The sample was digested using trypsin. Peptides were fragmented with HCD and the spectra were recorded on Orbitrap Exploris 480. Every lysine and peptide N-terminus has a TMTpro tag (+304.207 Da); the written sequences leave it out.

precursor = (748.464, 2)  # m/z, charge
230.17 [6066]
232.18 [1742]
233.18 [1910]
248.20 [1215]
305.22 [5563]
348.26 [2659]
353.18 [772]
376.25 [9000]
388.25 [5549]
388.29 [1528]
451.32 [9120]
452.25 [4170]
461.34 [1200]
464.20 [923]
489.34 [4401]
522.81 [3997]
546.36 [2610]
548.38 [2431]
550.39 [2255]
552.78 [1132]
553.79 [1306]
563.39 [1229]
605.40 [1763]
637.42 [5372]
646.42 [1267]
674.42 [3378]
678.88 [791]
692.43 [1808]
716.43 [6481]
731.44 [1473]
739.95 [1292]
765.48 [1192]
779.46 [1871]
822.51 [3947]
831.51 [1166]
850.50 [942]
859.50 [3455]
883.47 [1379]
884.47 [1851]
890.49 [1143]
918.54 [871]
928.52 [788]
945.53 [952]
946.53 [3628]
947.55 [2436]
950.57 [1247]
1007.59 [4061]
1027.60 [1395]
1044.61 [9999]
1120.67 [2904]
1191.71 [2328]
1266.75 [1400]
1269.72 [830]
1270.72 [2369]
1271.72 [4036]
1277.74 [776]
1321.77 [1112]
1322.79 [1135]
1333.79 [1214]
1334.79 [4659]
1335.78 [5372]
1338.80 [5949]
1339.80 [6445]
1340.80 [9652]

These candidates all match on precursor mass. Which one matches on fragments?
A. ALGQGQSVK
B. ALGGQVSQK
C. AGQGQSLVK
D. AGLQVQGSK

A, i.e. ALGQGQSVK. Matches (b and y ions) = 15 for A, 9 for B, 5 for C and 7 for D.

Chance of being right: 99%
Marked peaks:
451.32 → y1
550.39 → y2
637.42 → y3
765.48 → y4
822.51 → y5
950.57 → y6
1007.59 → y7
1120.67 → y8
376.25 → b1
489.34 → b2
546.36 → b3
674.42 → b4
731.44 → b5
859.50 → b6
946.53 → b7
928.52 → b7-18
1027.60 → b8-18
348.26 → a1
461.34 → a2
646.42 → a4
831.51 → a6
918.54 → a7
739.95 → precursor-17^2
305.22 → whole tag